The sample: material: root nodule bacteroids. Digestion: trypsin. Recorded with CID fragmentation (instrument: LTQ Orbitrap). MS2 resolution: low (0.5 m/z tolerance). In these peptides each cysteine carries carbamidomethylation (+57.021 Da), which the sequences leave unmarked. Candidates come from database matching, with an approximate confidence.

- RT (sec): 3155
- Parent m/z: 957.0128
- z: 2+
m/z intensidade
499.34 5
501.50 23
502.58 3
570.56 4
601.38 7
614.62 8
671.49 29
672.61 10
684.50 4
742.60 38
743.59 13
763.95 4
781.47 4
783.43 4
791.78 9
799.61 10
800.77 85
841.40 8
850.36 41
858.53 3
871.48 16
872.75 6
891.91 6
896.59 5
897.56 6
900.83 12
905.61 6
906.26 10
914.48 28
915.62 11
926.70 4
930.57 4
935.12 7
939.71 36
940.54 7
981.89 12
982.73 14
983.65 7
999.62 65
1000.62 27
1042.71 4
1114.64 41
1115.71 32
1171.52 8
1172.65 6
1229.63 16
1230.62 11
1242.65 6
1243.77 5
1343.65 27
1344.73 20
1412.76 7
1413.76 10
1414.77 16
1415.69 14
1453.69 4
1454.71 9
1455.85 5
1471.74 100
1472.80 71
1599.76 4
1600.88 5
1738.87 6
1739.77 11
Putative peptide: ITVKGANDDQEAGINIVR 0.99
Chemical formula: C80H137N25O29; Precursor mass error: +5.0 ppm; Share of listed intensity explained: 83%; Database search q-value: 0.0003; Order not fixed by the main ion series: I16-V17
Annotated peaks: y4 at 501.50, y5 +I at 614.62, y6 +G at 671.49, y7 +A at 742.60, y8 +E at 871.48, y9 +Q at 999.62, y10 +D at 1114.64, y11 +D at 1229.63, y12 +N at 1343.65, y13 +A at 1414.77, y14 +G at 1471.74, y15 +K at 1599.76, y15^2+ at 800.77, y16^2+ +V at 850.36, y17^2+ +T at 900.83, b5 at 499.34, b6 +A at 570.56, b7 +N at 684.50, b8 +D at 799.61, b9 +D at 914.48, b10 +Q at 1042.71, b11 +E at 1171.52, b12 +A at 1242.65, b14 +GI at 1412.76, b15^2+ +N at 763.95, b17 +IV at 1738.87, y14-H2O at 1453.69, y14-NH3 at 1454.71, b8-H2O at 781.47, b9-H2O at 896.59, b9-NH3 at 897.56, y4 M+1 at 502.58, y6 M+1 at 672.61, y7 M+1 at 743.59, b9 M+1 at 915.62, y9 M+1 at 1000.62, y10 M+1 at 1115.71, b11 M+1 at 1172.65, y11 M+1 at 1230.62, b12 M+1 at 1243.77, y12 M+1 at 1344.73, y13 M+1 at 1415.69, y14-NH3 M+1 at 1455.85, y14 M+1 at 1472.80